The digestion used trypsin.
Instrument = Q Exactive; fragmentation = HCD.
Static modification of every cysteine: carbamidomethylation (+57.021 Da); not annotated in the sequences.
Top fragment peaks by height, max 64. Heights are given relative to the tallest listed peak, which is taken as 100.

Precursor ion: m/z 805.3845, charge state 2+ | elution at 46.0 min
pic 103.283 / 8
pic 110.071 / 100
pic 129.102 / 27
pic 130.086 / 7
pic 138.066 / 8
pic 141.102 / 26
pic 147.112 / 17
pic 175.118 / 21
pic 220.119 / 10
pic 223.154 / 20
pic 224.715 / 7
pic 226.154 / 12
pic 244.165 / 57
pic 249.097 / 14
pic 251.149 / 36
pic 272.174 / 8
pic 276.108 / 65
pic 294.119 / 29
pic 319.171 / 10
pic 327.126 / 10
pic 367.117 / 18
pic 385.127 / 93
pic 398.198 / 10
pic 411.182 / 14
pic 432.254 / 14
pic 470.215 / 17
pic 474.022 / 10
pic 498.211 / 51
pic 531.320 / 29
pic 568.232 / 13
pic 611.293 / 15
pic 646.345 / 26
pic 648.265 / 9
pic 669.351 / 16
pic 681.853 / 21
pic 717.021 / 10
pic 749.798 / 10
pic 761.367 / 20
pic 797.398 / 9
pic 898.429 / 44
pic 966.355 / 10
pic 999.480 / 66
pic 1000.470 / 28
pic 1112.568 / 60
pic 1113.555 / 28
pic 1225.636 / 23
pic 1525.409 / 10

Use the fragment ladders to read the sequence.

The precursor's neutral mass is 1608.754 Da, given m/z 805.3845 and charge 2+.

y ions, from the C-terminus, starting at water plus a proton (19.018):
y1 175.118: +156.100 = R
y3 319.171: +144.053 = a gap that may be G + S (this step gives no order)
y4 432.254: +113.083 = L/I
y5 531.320: +99.066 = V
y6 646.345: +115.025 = D
y7 761.367: +115.022 = D
y8 898.429: +137.062 = H
y9 999.480: +101.051 = T
y10 1112.568: +113.088 = L/I
y11 1225.636: +113.068 = L/I
Whole peptide (MH+) minus the last y ion: 384.13 = an unassigned stretch

b ions, from the N-terminus, starting at a proton (1.007):
b? 385.127: +384.120 = an unassigned stretch
b? 498.211: +113.084 = L/I
b? 611.293: +113.082 = L/I

Combined: <384.120>LLTHDDVL<144.053>R. These steps give only the mass of each gap. I and L are not distinguished.

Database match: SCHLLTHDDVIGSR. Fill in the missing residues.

The gap of 384.120 is SC(+57.02)H, calculated 384.122.
The gap of 144.053 is GS, calculated 144.053.
Whole peptide: calculated 1608.768 Da, measured 1608.754.

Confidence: 90%
Matched peaks: 175.118 -> y1, 319.171 -> y3, 432.254 -> y4, 531.320 -> y5, 646.345 -> y6, 761.367 -> y7, 898.429 -> y8, 999.480 -> y9, 1112.568 -> y10, 1225.636 -> y11, 681.853 -> y12^2, 385.127 -> b3, 498.211 -> b4, 611.293 -> b5, 367.117 -> b3-H2O, 470.215 -> a4, 223.154 -> int(HL-CO), 251.149 -> int(HL), 110.071 -> Imm-H